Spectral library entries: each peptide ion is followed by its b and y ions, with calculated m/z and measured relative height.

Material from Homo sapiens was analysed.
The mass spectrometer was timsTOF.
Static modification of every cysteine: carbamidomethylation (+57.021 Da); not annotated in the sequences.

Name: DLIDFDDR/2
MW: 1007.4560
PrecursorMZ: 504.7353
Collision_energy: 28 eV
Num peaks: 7
229.118 30 b2
290.146 35 y2
342.202 17 b3
405.173 42 y3
552.241 68 y4
667.268 77 y5
780.352 100 y6

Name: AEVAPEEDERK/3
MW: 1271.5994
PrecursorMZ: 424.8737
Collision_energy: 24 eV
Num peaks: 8
451.714 100 y7^2
487.233 75 y8^2
536.767 53 y9^2
547.283 40 y4
601.288 46 y10^2
676.326 42 y5
805.369 43 y6
902.421 42 y7

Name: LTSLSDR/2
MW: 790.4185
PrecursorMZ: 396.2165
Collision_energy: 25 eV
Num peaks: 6
290.146 63 y2
302.171 41 b3
377.178 41 y3
490.262 37 y4
577.294 91 y5
678.342 100 y6

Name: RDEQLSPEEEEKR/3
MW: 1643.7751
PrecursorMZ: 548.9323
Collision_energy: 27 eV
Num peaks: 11
458.722 65 y7^2
502.238 38 y8^2
529.237 29 b4
561.299 14 y4
642.321 29 b5
690.342 17 y5
729.353 19 b6
819.384 31 y6
916.437 100 y7
1003.469 22 y8
1084.491 18 b9

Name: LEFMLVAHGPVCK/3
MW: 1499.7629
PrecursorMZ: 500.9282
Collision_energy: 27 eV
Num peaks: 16
307.143 29 y2
349.176 32 y6^2
384.695 29 y7^2
434.229 19 y8^2
490.771 34 y9^2
503.265 24 y4
521.243 9 b4
556.291 25 y10^2
560.286 55 y5
629.825 100 y11^2
694.347 32 y12^2
697.345 30 y6
768.382 62 y7
867.451 9 y8
980.535 50 y9
1111.575 4 y10

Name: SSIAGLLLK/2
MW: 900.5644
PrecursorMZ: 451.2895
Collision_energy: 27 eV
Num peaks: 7
260.197 86 y2
486.365 100 y4
529.298 64 b6
543.386 77 y5
614.424 89 y6
727.508 91 y7
814.540 82 y8

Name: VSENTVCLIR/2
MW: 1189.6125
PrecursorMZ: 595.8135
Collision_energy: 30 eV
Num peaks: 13
288.203 28 y2
401.287 38 y3
430.193 9 b4
531.241 20 b5
561.318 100 y4
630.309 30 b6
660.386 58 y5
761.434 60 y6
875.477 48 y7
903.424 34 b8
1004.519 34 y8
1016.508 16 b9
1091.551 58 y9

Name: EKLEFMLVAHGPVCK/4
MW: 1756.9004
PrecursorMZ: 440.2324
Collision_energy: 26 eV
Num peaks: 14
349.176 23 y6^2
371.229 33 b3
384.695 18 y7^2
490.771 100 y9^2
500.271 60 b4
503.265 64 y4
556.291 89 y10^2
560.286 53 y5
647.340 9 b5
697.345 52 y6
768.382 72 y7
778.380 51 b6
867.451 43 y8
980.535 85 y9

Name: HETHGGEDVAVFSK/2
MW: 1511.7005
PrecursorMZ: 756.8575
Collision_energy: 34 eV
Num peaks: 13
234.145 85 y2
267.109 92 b2
381.213 66 y3
551.319 100 y5
562.237 90 b5
650.387 41 y6
863.328 96 b8
962.396 57 b9
1008.500 44 y10
1132.502 45 b11
1145.559 53 y11
1246.606 84 y12
1279.570 12 b12